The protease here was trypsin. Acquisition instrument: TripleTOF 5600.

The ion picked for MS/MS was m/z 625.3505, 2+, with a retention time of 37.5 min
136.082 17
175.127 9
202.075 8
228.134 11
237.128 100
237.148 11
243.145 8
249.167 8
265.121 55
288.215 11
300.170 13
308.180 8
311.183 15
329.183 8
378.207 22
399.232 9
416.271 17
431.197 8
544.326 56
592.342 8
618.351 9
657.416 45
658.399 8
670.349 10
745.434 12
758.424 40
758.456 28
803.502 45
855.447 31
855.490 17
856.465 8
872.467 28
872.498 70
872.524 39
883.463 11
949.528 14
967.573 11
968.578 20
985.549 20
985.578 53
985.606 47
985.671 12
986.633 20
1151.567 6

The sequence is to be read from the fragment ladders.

In neutral form, the 2+ precursor at m/z 625.3505 has a mass of 1248.686 Da.

With water plus a proton (19.018) as the starting point, the y ladder from the C-terminus reads:
y1 175.127: +156.109 = R
y2 288.215: +113.088 = L/I
y3 416.271: +128.056 = Q
y4 544.326: +128.055 = Q
y5 657.416: +113.090 = L/I
y6 758.456: +101.040 = T
y7 872.498: +114.042 = N
y8 985.578: +113.080 = L/I
From the last y ion up to MH+: 264.12 = a gap that fits T + Y (order open)

The b series goes from the N-terminus, and its starting value is a proton (1.007):
b2 265.121: +264.114 = a gap that fits T + Y (order open)
b3 378.207: +113.086 = L/I

These steps get as far as [264.114]LNTLQQLR, leaving the gaps open. Read L as L or I.

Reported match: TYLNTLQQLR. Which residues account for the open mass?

TY weighs 264.111, for the gap of 264.114.
The peptide's calculated mass is 1248.683 Da.

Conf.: 99%
Peak labels:
m/z 175.13: y1
m/z 228.13: internal LN
m/z 237.13: a2
m/z 265.12: b2
m/z 288.22: y2
m/z 329.18: internal LNT
m/z 378.21: b3
m/z 399.23: y3-NH3
m/z 416.27: y3
m/z 544.33: y4
m/z 657.42: y5
m/z 758.46: y6
m/z 855.45: y7-NH3
m/z 856.47: y7-NH3 iso1
m/z 872.50: y7
m/z 967.57: y8-H2O
m/z 968.58: y8-NH3
m/z 985.58: y8